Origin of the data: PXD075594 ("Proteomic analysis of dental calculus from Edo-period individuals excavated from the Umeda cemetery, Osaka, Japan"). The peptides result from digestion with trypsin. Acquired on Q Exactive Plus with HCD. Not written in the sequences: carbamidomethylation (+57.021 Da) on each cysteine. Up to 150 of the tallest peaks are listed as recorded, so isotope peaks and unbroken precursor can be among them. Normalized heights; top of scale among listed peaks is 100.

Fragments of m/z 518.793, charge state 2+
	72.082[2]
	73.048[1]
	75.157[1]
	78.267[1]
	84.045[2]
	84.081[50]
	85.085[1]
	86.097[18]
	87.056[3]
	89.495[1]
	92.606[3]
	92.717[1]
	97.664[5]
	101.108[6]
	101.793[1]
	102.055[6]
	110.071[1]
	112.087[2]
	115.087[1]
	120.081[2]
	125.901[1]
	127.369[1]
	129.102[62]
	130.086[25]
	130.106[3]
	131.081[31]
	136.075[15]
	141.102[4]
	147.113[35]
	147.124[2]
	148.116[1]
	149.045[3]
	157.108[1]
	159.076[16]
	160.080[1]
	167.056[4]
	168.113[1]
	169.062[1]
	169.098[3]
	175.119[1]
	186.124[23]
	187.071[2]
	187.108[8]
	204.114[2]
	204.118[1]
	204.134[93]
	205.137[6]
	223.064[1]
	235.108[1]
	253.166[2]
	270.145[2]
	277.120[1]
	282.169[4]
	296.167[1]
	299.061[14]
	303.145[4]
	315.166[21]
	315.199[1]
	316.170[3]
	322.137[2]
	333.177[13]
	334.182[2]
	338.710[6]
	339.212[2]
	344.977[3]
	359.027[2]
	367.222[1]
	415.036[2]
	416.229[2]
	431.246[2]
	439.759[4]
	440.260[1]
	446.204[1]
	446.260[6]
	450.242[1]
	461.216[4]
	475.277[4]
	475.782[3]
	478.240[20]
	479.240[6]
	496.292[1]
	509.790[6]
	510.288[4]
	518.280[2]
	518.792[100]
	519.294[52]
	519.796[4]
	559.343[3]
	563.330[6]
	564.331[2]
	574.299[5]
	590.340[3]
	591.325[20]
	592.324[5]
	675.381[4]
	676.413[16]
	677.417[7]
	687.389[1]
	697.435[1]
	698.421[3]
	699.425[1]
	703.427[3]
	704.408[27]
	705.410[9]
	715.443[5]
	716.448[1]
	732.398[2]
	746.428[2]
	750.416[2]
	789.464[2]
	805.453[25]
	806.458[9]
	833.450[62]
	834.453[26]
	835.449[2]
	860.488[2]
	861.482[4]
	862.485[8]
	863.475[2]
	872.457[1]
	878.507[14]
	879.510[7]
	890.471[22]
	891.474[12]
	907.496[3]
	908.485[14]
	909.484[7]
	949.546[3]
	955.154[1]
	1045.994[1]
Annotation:
m/z 84.045: imm. E-H2O
m/z 84.081: imm. K-NH3
m/z 85.085: imm. K-NH3 M+1
m/z 86.097: imm. L/I
m/z 101.108: imm. K
m/z 102.055: imm. E
m/z 112.087: imm. R-NH3
m/z 129.102: y1-H2O
m/z 130.086: y1-NH3
m/z 130.106: y1-H2O M+1
m/z 131.081: a2
m/z 136.075: imm. Y
m/z 147.113: y1
m/z 148.116: y1 M+1
m/z 159.076: b2
m/z 160.080: b2 M+1
m/z 169.062: internal-EG-H2O
m/z 186.124: y2-H2O
m/z 187.071: internal-EG
m/z 187.108: y2-NH3
m/z 204.134: y2
m/z 205.137: y2 M+1
m/z 235.108: internal-AY
m/z 296.167: b5++
m/z 315.166: y3-H2O
m/z 316.170: y3-H2O M+1
m/z 322.137: b3
m/z 333.177: y3
m/z 334.182: y3 M+1
m/z 431.246: y7-NH3++
m/z 439.759: y7++
m/z 440.260: y7++ M+1
m/z 446.260: y4
m/z 450.242: a4
m/z 461.216: b4-NH3
m/z 475.277: y8++
m/z 475.782: y8++ M+1
m/z 478.240: b4
m/z 479.240: b4 M+1
m/z 509.790: precursor-H2O++
m/z 510.288: precursor-H2O++ M+1
m/z 518.792: precursor++
m/z 519.294: precursor++ M+1
m/z 519.796: precursor++ M+2
m/z 559.343: y5
m/z 563.330: a5
m/z 564.331: a5 M+1
m/z 574.299: b5-NH3
m/z 591.325: b5
m/z 592.324: b5 M+1
m/z 676.413: a6
m/z 677.417: a6 M+1
m/z 697.435: y6-H2O
m/z 698.421: y6-NH3
m/z 699.425: y6-NH3 M+1
m/z 704.408: b6
m/z 705.410: b6 M+1
m/z 715.443: y6
m/z 716.448: y6 M+1
m/z 805.453: a7
m/z 806.458: a7 M+1
m/z 833.450: b7
m/z 834.453: b7 M+1
m/z 861.482: y7-NH3
m/z 872.457: b8-H2O
m/z 878.507: y7
m/z 879.510: y7 M+1
m/z 890.471: b8
m/z 891.474: b8 M+1
m/z 949.546: y8
Proposed peptide: SAYRIIEGK
Estimated confidence: 0.99
Modifications: none
Theoretical neutral mass: 1035.5713 Da
Bond coverage: 8 of 8
Measured neutral mass: 1035.571 Da
Residues whose order the peaks leave open: none